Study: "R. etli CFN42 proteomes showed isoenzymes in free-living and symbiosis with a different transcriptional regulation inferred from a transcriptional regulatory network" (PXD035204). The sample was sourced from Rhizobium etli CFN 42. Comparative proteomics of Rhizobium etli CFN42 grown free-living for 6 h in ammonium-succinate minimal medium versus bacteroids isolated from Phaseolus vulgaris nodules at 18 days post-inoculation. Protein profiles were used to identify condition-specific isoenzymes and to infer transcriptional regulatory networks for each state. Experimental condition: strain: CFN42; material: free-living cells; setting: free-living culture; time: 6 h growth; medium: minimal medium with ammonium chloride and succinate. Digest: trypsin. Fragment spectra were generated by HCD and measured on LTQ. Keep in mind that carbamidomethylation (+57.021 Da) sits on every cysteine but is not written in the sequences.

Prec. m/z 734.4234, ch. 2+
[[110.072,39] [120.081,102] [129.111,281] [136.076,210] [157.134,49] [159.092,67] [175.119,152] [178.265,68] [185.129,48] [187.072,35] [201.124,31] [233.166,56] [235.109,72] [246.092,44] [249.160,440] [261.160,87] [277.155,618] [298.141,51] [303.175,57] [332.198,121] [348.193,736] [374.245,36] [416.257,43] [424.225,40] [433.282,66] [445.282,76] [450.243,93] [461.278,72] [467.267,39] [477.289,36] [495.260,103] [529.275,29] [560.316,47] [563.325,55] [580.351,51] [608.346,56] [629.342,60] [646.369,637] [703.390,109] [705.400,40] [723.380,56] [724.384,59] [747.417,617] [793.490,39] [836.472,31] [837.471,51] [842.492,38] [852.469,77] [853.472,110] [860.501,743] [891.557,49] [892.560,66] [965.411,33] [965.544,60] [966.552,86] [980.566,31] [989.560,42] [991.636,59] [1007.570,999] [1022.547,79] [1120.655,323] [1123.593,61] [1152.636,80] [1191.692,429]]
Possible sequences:
- LYALFLTPVFQR | confident, 99%
Modified residues: none | Calculated monoisotopic mass: 1466.8286 Da | Share of listed intensity explained: 78% | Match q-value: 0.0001 | Protein match: Hypothetical conserved protein (RHE_CH01142, Q2KB37) | Position in protein: 61-72 | Protein's organism: Rhizobium etli | Residues whose order the peaks leave open: L1-Y2, P8-V9
Annotation:
ion	m/z
F immonium	120.081
Y immonium	136.076
internal-AL-CO	157.134
y1	175.119
internal-AL	185.129
internal-LF-CO	233.166
internal-YA	235.109
a2	249.160
internal-LF	261.160
b2	277.155
y2	303.175
internal-ALF	332.198
b3	348.193
internal-LFL	374.245
a4	433.282
internal-ALFL	445.282
y3	450.243
b4	461.278
internal-YALF	495.260
a5	580.351
b5	608.346
y5-NH3	629.342
y5	646.369
y6	747.417
y7-H2O	842.492
y7	860.501
y8-H2O	989.560
y8	1007.570
y9	1120.655
y10	1191.692